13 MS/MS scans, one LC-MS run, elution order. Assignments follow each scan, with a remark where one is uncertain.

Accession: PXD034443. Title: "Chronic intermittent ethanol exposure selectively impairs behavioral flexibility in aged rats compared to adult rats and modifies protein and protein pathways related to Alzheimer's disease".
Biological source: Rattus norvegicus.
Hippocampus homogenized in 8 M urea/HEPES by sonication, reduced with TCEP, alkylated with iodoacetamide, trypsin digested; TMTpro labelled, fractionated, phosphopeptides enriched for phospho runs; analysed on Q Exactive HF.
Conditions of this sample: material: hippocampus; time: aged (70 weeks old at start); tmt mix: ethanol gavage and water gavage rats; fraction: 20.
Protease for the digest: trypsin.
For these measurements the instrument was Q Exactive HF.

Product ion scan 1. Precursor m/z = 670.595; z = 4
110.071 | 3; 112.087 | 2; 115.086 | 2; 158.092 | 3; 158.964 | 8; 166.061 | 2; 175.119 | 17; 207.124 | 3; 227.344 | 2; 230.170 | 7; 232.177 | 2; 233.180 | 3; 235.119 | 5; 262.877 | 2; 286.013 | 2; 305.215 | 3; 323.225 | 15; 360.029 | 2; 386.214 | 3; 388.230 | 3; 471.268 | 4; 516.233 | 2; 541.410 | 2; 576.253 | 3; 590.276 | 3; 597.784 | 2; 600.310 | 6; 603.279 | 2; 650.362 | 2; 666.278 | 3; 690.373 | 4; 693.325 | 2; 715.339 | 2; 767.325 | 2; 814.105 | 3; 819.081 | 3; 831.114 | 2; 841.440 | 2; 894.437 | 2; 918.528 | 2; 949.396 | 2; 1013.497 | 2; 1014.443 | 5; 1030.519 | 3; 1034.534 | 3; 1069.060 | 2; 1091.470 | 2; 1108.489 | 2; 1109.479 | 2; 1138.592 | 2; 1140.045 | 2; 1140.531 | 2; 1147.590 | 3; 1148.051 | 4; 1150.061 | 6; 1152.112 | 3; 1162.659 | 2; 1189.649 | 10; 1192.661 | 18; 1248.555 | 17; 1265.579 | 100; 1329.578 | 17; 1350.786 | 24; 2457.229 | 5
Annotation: 1265.579 y11-64, 1350.786 b6, 1329.578 y11, 175.119 y1, 600.310 y6-64, 690.373 b3, 471.268 y5-64, 388.230 y4, 110.071 imm H, 305.215 cleaved tag, 158.092 y1-17, 715.339 y7-64, 112.087 imm R-17
Rank 1: (tmtpro)-QQELK(tmtpro)DPHC(cam)RDEM(ox)AAAR
Match confidence: 0.90
Modified residues: a TMTpro tag on the N-terminus, a TMTpro tag on K5, carbamidomethylation on C9 and oxidation on M13 | Chemical formula: C98[13C]14H185N31[15N]4O36S2

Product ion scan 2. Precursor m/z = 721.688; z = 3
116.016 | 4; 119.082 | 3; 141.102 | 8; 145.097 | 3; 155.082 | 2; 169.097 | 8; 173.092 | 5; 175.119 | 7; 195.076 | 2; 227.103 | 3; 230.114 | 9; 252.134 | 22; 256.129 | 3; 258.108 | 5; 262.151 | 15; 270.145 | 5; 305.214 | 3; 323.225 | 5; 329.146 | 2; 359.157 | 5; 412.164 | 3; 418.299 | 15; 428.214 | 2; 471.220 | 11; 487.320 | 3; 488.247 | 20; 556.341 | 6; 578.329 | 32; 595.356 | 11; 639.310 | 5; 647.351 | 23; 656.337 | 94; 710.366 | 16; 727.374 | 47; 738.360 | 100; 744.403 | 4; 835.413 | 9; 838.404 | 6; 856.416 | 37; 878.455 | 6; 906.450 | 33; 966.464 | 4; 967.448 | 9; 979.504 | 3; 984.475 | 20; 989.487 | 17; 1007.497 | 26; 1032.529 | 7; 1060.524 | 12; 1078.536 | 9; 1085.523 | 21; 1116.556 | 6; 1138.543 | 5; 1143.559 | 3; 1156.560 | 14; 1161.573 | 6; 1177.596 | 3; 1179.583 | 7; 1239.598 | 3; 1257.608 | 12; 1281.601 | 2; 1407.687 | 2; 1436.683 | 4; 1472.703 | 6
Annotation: 738.360 b3, 656.337 y6, 727.374 y7, 856.416 y8, 906.450 b5, 578.329 b2, 1007.497 b6, 252.134 internal PAT-18, 1085.523 y10, 488.247 y4, 984.475 y9, 989.487 b6-18, 710.366 a3, 262.151 y2, 418.299 b1, 1156.560 y11, 1257.608 y12, 1060.524 b7-18, 471.220 y4-17, 1078.536 b7, 230.114 internal TQ, 967.448 y9-17, 835.413 b4, 169.097 internal PA, 141.102 internal PA-28, 1179.583 b8, 175.119 y1, 878.455 a5, 1161.573 b8-18, 838.404 y8-18, 270.145 internal PAT, 258.108 internal QE, 639.310 y6-17, 173.092 internal AT, 1138.543 y11-18, 359.157 internal TQE, 1436.683 b10, 966.464 y9-18, 227.103 internal PE, 145.097 internal AT-28, 979.504 a6, 305.214 cleaved tag, 1239.598 y12-18, 155.082 internal AT-18, 329.146 internal QEA, 1407.687 y14-18
Rank 1: (tmtpro)-LC(cam)C(cam)PATATQEAPAPESR
Match confidence: 0.99
Modified residues: a TMTpro tag on the N-terminus, carbamidomethylation on C2 and carbamidomethylation on C3 | Chemical formula: C83[13C]7H148N24[15N]2O31S2 | From protein: Zinc finger protein 428 (Zfp428, D4A7Q6) | Residues: 115-131

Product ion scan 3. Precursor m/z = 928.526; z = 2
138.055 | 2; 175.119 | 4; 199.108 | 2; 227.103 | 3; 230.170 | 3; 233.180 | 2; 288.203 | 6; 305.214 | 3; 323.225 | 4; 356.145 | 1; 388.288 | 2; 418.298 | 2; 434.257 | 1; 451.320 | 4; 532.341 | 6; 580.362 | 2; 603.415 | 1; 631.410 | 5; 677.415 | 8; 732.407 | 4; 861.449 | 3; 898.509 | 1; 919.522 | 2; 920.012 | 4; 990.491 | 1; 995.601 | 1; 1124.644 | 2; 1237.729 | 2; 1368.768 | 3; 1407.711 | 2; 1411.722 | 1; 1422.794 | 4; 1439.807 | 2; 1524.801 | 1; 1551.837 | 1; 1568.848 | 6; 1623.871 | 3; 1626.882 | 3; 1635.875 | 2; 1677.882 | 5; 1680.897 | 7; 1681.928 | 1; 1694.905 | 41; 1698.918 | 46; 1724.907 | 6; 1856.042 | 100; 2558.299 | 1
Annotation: 1856.042 precursor, 1568.848 b8, 288.203 y2, 175.119 y1, 1422.794 y9, 920.012 precursor-17^2+, 732.407 y6, 305.214 cleaved tag, 861.449 y7, 1368.768 b6, 1439.807 b7, 919.522 precursor-18^2+, 1124.644 b4, 1237.729 b5, 1681.928 b9, 434.257 b1, 990.491 y8, 995.601 b3
Rank 1: (tmtpro)-EK(tmtpro)EELMAELR
Match confidence: 0.90
Modified residues: a TMTpro tag on the N-terminus and a TMTpro tag on K2 | Chemical formula: C68[13C]14H140N16[15N]4O25S | From protein: Lys-63-specific deubiquitinase BRCC36 (Brcc3, B2RYM5) | Residues: 279-288

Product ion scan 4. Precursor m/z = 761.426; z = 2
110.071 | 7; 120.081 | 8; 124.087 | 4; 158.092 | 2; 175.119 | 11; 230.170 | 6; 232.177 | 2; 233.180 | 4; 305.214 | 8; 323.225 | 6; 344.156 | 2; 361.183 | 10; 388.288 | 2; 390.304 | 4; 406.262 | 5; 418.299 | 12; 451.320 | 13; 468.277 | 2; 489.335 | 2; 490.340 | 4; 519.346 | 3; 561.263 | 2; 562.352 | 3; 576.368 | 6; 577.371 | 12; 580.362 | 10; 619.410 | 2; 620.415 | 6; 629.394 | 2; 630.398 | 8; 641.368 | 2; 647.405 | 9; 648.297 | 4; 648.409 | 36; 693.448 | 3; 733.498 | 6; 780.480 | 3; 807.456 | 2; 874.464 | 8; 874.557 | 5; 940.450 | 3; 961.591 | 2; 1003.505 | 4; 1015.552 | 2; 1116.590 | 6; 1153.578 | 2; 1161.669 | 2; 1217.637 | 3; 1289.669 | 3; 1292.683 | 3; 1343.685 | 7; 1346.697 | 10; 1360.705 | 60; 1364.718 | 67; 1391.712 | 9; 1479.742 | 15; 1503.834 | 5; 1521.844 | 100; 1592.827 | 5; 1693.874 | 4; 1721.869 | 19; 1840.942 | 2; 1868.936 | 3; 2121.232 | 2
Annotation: 1521.844 precursor, 175.119 y1, 361.183 y3, 874.464 y8, 305.214 cleaved tag, 1116.590 y10, 406.262 b1, 874.557 b5, 1003.505 y9, 648.297 y6, 519.346 b2, 961.591 b6, 344.156 y3-17, 1161.669 b8, 158.092 y1-17, 561.263 y5
Rank 1: (tmtpro)-TLELISAEGER
Match confidence: 0.90
Modified residues: a TMTpro tag on the N-terminus | Chemical formula: C59[13C]7H113N15[15N]2O23 | From protein: Nucleoporin 214 (Nup214, D4ACK1) | Residues: 416-426

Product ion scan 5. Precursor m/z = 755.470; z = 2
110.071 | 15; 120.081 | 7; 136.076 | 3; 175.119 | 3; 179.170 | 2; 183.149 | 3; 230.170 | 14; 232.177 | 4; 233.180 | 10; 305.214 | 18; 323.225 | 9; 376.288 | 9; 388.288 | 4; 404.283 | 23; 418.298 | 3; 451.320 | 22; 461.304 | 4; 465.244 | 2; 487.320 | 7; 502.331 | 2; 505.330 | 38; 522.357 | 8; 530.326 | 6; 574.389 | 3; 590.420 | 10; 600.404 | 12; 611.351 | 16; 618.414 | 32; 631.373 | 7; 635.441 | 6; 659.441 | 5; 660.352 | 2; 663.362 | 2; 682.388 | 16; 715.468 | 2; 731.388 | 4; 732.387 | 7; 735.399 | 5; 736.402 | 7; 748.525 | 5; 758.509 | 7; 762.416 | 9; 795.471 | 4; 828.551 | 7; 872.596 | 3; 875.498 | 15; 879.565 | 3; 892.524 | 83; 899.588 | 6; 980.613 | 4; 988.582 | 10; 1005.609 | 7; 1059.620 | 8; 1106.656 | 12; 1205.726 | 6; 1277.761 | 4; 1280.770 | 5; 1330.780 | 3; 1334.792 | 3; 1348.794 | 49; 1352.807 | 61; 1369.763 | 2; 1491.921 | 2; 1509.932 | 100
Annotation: 1509.932 precursor, 892.524 y5, 505.330 b2, 618.414 b3, 404.283 b1, 451.320 y1, 305.214 cleaved tag, 682.388 y3, 611.351 y2, 875.498 y5-17, 1106.656 y7, 600.404 b3-18, 988.582 y6-17, 590.420 a3, 376.288 a1, 1059.620 b7, 828.551 b5, 1005.609 y6, 487.320 b2-18, 899.588 b6, 795.471 y4, 715.468 b4
Rank 1: (tmtpro)-VTIPLAC(cam)K(tmtpro)
Match confidence: 0.99
Modified residues: a TMTpro tag on the N-terminus, carbamidomethylation on C7 and a TMTpro tag on K8 | Chemical formula: C56[13C]14H122N12[15N]4O17S | From protein: Sphingosine-1-phosphate phosphatase 1 (Sgpp1, Q99P55) | Residues: 375-382

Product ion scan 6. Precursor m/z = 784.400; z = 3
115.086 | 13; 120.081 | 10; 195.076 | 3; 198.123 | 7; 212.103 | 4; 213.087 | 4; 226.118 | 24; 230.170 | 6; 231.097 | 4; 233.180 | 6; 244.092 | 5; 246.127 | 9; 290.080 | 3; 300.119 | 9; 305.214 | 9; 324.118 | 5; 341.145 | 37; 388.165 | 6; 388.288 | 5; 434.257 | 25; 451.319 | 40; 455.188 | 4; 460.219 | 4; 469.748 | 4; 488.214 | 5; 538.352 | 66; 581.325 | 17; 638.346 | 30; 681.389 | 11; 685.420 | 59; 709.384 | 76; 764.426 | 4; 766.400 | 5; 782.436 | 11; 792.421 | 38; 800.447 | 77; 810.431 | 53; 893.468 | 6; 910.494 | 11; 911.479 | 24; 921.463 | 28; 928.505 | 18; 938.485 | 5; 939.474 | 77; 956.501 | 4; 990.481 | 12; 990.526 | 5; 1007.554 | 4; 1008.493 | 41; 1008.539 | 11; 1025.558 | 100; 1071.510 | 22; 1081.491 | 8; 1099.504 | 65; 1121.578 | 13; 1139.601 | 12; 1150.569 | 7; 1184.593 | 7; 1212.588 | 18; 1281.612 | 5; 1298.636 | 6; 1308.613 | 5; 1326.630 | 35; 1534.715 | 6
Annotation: 1025.558 y6, 939.474 b6, 800.447 y4, 709.384 b4, 538.352 y2, 1099.504 b7, 685.420 y3, 810.431 b5, 451.319 y1, 792.421 b5-18, 341.145 internal PQD, 1326.630 b9, 638.346 b3, 921.463 b6-18, 434.257 b1, 911.479 y5-17, 226.118 internal PQ, 1071.510 a7, 928.505 y5, 1212.588 b8, 581.325 b2, 1139.601 y7, 782.436 y4-18, 1008.539 y6-17, 910.494 y5-18, 681.389 a4, 120.081 imm F, 305.214 cleaved tag, 1081.491 b7-18, 198.123 internal PQ-28, 1184.593 a8, 1298.636 a9, 1534.715 b11-17, 388.165 internal C(cam)IN, 488.214 internal PQDF, 244.092 internal QD, 1308.613 b9-18, 212.103 internal NP, 455.188 internal NPQD, 231.097 internal TE, 213.087 internal TE-18, 1007.554 y6-18, 290.080 internal EC(cam)
Rank 1: (tmtpro)-EFGATEC(cam)INPQDFSK(tmtpro)
Match confidence: 0.99
Modified residues: a TMTpro tag on the N-terminus, carbamidomethylation on C7 and a TMTpro tag on K15 | Chemical formula: C91[13C]14H161N21[15N]4O33S

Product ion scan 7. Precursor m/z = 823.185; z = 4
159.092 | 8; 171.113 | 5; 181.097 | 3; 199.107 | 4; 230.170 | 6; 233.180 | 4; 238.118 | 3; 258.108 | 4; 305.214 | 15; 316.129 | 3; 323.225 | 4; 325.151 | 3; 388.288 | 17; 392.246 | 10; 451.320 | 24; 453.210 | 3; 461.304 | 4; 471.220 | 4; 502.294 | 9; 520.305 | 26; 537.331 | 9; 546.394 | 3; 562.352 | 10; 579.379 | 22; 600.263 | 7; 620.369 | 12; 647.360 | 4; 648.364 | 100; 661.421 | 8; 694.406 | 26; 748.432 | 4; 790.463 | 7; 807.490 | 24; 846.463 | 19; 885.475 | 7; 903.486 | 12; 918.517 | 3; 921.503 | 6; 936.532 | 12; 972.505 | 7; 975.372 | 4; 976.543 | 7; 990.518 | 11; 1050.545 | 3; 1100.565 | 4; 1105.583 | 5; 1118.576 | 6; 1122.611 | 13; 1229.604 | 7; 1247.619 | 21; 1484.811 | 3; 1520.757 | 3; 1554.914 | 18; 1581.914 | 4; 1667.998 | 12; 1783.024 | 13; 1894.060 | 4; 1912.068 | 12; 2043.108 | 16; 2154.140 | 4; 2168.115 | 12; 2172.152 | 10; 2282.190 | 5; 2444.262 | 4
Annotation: 648.364 b3, 694.406 y3, 520.305 b2, 807.490 y4, 451.320 y1, 579.379 y2, 1247.619 b9, 846.463 b5, 1554.914 y7, 2043.108 y11, 305.214 cleaved tag, 1122.611 y6, 1783.024 y9, 1912.068 y10, 620.369 a3, 903.486 b6, 2168.115 b14, 1667.998 y8, 936.532 y5, 990.518 b7, 2172.152 y12, 562.352 y2-17, 392.246 b1, 502.294 b2-18, 661.421 internal DLK(tmtpro), 159.092 imm W, 972.505 b7-18, 790.463 y4-17, 1229.604 b9-18, 600.263 internal PTGSQE, 885.475 b6-18, 1118.576 b8, 1105.583 y6-17, 171.113 internal PT-28, 2282.190 y13-18, 2444.262 y15, 471.220 internal PTGSQ, 748.432 internal K(tmtpro)WE, 258.108 internal QE, 2154.140 y12-18, 1894.060 y10-18, 199.107 internal PT, 1100.565 b8-18, 546.394 internal LK(tmtpro), 316.129 internal WE, 918.517 y5-18, 181.097 internal PT-18
Rank 1: (tmtpro)-SQQPTGSQEMEDLK(tmtpro)WELDQK(tmtpro)
Match confidence: 0.99
Modified residues: a TMTpro tag on the N-terminus, a TMTpro tag on K14 and a TMTpro tag on K20 | Chemical formula: C124[13C]21H232N30[15N]6O47S | From protein: Golgin A3 (Golga3, D3ZLD5) | Residues: 1273-1292

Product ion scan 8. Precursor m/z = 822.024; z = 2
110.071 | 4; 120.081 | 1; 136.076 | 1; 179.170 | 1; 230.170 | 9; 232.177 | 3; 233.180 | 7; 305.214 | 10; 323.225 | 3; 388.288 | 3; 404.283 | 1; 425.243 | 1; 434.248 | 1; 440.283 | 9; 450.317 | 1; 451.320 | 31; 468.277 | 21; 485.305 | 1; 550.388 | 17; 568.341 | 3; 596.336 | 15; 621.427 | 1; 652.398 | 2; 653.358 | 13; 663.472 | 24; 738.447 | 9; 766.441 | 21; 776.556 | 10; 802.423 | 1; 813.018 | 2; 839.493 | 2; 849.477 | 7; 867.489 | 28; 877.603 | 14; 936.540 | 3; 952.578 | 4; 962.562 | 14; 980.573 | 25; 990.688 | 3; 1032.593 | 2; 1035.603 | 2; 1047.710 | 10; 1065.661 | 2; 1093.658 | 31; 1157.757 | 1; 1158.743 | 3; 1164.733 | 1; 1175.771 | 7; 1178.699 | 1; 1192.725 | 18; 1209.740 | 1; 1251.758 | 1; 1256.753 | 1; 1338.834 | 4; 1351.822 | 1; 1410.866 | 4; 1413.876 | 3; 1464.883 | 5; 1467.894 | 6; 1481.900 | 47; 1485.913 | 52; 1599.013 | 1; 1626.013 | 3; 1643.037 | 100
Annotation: 1643.037 precursor, 451.320 y1, 1093.658 b7, 867.489 b5, 980.573 b6, 663.472 y3, 766.441 b4, 468.277 b1, 1192.725 b8, 550.388 y2, 596.336 b2, 877.603 y5, 962.562 b6-18, 653.358 b3, 1047.710 y7, 776.556 y4, 305.214 cleaved tag, 440.283 a1, 738.447 a4, 849.477 b5-18, 1175.771 y8, 952.578 a6, 990.688 y6, 1158.743 y8-17, 568.341 a2, 813.018 precursor-18^2+, 839.493 a5, 1065.661 a7, 136.076 imm Y, 1164.733 a8, 1157.757 y8-18
Rank 1: (tmtpro)-YQGLTILVK(tmtpro)
Match confidence: 0.99
Modified residues: a TMTpro tag on the N-terminus and a TMTpro tag on K9 | Chemical formula: C65[13C]14H133N13[15N]4O19 | From protein: Glutamate receptor ionotropic, NMDA 1 (Grin1, P35439) | Residues: 535-543

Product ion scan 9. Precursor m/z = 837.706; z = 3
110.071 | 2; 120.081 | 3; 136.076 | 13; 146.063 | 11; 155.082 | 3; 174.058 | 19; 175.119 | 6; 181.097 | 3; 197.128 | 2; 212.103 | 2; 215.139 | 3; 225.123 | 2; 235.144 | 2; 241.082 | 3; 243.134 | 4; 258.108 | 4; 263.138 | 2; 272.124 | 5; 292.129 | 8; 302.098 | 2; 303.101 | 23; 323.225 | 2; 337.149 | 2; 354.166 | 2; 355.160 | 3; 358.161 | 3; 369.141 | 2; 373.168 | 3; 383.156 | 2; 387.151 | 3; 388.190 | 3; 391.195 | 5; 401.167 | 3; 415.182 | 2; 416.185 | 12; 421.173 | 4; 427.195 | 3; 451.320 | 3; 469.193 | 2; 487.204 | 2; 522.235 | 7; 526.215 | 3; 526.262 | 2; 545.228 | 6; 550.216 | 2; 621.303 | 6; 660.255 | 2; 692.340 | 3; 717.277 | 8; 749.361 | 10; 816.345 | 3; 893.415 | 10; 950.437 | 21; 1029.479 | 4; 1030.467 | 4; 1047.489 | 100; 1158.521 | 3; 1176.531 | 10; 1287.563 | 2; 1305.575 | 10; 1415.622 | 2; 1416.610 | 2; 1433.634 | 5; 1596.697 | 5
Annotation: 1047.489 y11, 303.101 b2, 950.437 y10, 174.058 b1, 136.076 imm Y, 416.185 b3, 146.063 a1, 749.361 y7, 1176.531 y12, 893.415 y9, 1305.575 y13, 717.277 b6, 292.129 internal YQ, 522.235 y4, 545.228 b4, 175.119 y1, 621.303 y5, 1596.697 y15, 391.195 y3, 272.124 internal DGV, 1433.634 y14, 243.134 internal EL, 1029.479 y11-18, 421.173 internal YQE, 1030.467 y11-17, 258.108 internal QE, 692.340 y6, 816.345 b7, 215.139 internal EL-28, 155.082 internal PG, 1158.521 y12-18, 387.151 internal QEE, 427.195 internal PGGSGA, 401.167 internal EDGV, 358.161 internal LED, 388.190 a3, 212.103 internal PGG, 1416.610 y14-17, 1287.563 y13-18, 302.098 internal EDG, 225.123 internal EL-18, 369.141 internal QEE-18, 235.144 internal VY-28, 415.182 internal LEDG, 660.255 b5, 487.204 internal ELED, 1415.622 y14-18, 550.216 internal YQEE, 263.138 internal VY
Rank 1: (ac)-MELEDGVVYQEEPGGSGAVMSER
Match confidence: 0.99
Modified residues: acetylation on the N-terminus | Chemical formula: C104H163N27O41S2 | From protein: C-Jun-amino-terminal kinase-interacting protein 4 (Spag9, A0A0G2K6E8) | Residues: 1-23

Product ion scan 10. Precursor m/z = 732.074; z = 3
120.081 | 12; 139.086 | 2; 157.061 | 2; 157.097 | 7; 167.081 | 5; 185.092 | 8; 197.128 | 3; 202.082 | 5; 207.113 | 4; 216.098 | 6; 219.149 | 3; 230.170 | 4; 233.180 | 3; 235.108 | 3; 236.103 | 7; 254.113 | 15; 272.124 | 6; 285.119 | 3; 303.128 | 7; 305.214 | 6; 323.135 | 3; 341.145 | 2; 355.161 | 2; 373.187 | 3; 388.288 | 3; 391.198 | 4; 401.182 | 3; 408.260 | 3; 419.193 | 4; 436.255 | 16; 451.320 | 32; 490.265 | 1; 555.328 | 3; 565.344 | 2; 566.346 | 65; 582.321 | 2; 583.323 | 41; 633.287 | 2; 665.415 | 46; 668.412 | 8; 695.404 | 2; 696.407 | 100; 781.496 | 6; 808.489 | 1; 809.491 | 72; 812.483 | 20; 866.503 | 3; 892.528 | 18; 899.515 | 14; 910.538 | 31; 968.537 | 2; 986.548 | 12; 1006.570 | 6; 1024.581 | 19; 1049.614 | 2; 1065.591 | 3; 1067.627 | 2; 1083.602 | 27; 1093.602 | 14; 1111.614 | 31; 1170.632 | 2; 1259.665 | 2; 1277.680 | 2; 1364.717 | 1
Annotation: 696.407 b3, 809.491 b4, 566.346 y2, 665.415 y3, 583.323 b2, 451.320 y1, 1111.614 b7, 910.538 b5, 1083.602 y7, 812.483 y4, 1024.581 b6, 892.528 b5-18, 436.255 b1, 254.113 internal SPS-18, 899.515 y5, 1093.602 b7-18, 986.548 y6, 120.081 imm F, 668.412 a3, 185.092 internal SP, 303.128 internal TNS, 157.097 internal SP-28, 216.098 internal TN, 272.124 internal SPS, 1006.570 b6-18, 781.496 a4, 305.214 cleaved tag, 167.081 internal SP-18, 202.082 internal NS, 207.113 internal SF-28, 419.193 internal PSSF, 285.119 internal TNS-18, 1065.591 y7-18, 555.328 a2, 235.108 internal SF, 408.260 a1, 968.537 y6-18, 1170.632 y8, 633.287 internal PSSFVD, 1277.680 b9-18, 1364.717 b10-18
Rank 1: (tmtpro)-MFLITNSPSSFVDK(tmtpro)
Match confidence: 0.99
Modified residues: a TMTpro tag on the N-terminus and a TMTpro tag on K14 | Chemical formula: C88[13C]14H162N18[15N]4O28S

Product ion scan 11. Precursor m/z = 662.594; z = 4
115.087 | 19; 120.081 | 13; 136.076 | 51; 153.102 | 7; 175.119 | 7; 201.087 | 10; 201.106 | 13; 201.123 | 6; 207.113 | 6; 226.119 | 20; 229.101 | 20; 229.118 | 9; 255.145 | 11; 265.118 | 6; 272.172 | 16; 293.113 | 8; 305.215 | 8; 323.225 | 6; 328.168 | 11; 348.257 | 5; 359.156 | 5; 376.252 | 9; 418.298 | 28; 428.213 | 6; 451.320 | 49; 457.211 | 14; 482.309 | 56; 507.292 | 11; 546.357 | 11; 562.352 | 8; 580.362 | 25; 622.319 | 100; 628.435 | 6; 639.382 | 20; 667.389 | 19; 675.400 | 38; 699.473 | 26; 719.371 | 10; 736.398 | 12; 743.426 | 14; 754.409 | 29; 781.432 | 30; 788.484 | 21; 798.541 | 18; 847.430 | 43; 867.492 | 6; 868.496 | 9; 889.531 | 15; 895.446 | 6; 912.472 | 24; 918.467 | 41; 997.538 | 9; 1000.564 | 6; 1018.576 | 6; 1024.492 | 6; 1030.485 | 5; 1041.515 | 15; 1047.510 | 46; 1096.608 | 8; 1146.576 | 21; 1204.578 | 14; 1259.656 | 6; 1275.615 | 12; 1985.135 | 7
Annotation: 622.319 b3, 482.309 y4, 136.076 imm Y, 1047.510 b7, 847.430 b5, 918.467 b6, 781.432 y7, 912.472 y8, 1146.576 b8, 226.119 internal PQ, 667.389 y6, 272.172 y2, 1041.515 y9, 1204.578 y10, 1275.615 y11, 255.145 y2-17, 507.292 b2, 201.087 internal AE, 719.371 b4, 376.252 b1, 229.118 internal EV, 305.215 cleaved tag, 293.113 internal YE, 175.119 y1, 1259.656 b9, 895.446 y8-17, 428.213 internal QAEV, 1024.492 y9-17, 265.118 internal YE-28, 201.123 internal EV-28, 348.257 a1, 1030.485 b7-17
Rank 1: (tmtpro)-AMDPQAEVLLAYEMNGQPLPR
Match confidence: 0.99
Modified residues: a TMTpro tag on the N-terminus | Chemical formula: C110[13C]7H188N28[15N]2O35S2 | From protein: Sulfite oxidase, mitochondrial (Suox, Q07116) | Residues: 340-360

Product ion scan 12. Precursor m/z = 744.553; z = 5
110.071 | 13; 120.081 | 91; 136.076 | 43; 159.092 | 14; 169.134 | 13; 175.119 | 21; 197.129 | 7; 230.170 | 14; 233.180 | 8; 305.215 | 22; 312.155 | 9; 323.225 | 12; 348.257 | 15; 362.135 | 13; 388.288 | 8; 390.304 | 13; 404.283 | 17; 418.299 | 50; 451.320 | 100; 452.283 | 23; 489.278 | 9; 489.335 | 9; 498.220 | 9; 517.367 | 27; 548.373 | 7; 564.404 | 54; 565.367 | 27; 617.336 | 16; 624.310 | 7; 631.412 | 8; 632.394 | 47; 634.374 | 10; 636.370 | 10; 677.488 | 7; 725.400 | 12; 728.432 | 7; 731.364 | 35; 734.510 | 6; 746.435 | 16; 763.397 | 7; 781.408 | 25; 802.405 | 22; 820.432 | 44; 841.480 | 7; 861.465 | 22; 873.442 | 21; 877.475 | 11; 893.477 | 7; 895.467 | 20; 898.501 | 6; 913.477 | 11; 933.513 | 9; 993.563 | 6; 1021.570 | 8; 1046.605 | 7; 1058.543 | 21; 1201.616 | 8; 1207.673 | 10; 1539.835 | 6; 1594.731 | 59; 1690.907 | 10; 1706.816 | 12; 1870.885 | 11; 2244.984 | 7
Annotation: 120.081 imm F, 781.408 b4, 305.215 cleaved tag, 175.119 y1, 404.283 b1, 617.336 y7, 634.374 b3, 489.278 y5, 763.397 b4-18, 993.563 b6
Rank 1: (tmtpro)-VTEM(ox)LVNVLNIC(cam)SDDELGSEEDGFDGATAAAR
Match confidence: 0.60

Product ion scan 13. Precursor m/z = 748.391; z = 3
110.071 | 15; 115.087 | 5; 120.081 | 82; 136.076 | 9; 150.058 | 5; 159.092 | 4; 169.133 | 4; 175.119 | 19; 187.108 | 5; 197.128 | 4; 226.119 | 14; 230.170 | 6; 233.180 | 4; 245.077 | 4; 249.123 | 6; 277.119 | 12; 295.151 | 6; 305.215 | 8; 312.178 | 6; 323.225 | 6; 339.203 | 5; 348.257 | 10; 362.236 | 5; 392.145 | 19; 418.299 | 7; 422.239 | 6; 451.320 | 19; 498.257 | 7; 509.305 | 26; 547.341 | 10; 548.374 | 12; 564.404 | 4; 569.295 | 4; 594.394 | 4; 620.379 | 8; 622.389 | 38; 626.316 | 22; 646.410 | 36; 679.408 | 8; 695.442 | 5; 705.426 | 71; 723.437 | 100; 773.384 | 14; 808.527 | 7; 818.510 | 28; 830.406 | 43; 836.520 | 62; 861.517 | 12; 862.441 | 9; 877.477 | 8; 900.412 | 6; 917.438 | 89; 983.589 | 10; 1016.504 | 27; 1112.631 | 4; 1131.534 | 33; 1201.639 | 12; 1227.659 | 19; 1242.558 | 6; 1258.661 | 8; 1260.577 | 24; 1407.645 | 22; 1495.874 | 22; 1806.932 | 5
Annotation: 723.437 b4, 917.438 y8, 120.081 imm F, 705.426 b4-18, 836.520 b5, 830.406 y7, 622.389 b3, 1131.534 y10, 818.510 b5-18, 1016.504 y9, 509.305 b2, 1260.577 y11, 626.316 y5, 1407.645 y12, 392.145 internal FED, 1227.659 b8, 175.119 y1, 110.071 imm H, 773.384 y6, 277.119 internal FE, 983.589 b6, 305.215 cleaved tag, 498.257 y3, 808.527 a5, 295.151 y2-17, 312.178 y2, 900.412 y8-17, 249.123 internal FE-28, 1242.558 y11-18, 695.442 a4, 187.108 internal VS, 362.236 b1, 594.394 a3, 1112.631 b7, 159.092 imm W, 569.295 y4, 245.077 internal ED
Rank 1: (tmtpro)-GFLTIFEDVSGFGAWHR
Match confidence: 0.99
Modified residues: a TMTpro tag on the N-terminus | Chemical formula: C100[13C]7H152N24[15N]2O27